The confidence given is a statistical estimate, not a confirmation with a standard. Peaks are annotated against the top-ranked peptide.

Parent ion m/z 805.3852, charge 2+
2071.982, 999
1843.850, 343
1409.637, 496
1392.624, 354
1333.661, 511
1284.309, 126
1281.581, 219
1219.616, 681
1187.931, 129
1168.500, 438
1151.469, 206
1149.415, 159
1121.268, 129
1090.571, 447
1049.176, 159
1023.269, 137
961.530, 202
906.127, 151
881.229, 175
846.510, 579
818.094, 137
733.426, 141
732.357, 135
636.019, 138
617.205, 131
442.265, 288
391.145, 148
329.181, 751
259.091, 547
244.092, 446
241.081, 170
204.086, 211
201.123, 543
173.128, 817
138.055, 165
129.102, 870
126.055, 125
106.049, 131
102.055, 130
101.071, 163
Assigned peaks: 173.13: a2; 329.18: b3; 1219.62: b10; 846.51: b7; 259.09: y2-H2O; 201.12: b2; 1333.66: b11; 1409.64: y11; 1090.57: b9; 244.09: int EN; 1168.50: y9; 1392.62: y11-NH3; 442.27: b4; 1281.58: y10; 1151.47: y9-NH3; 961.53: b8; 101.07: imm. Q; 391.15: y3; 733.43: b6; 102.06: imm. E
Call: TVQIKYLDEENEE (very high)
Modified residues: none; Formula: C69H108N16O28; Calculated mass: 1608.7519 Da; Matched intensity: 63%; Backbone bonds with an ion: 9 of 12; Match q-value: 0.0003; Source protein: Next to BRCA1 gene 1 protein (NBR1, A6QQS9); Position in protein: 43-55; Species: Bos taurus

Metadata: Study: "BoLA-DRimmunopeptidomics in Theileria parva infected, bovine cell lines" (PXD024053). Organism(s): Bos taurus. The peptides went into the measurement without being digested by a protease.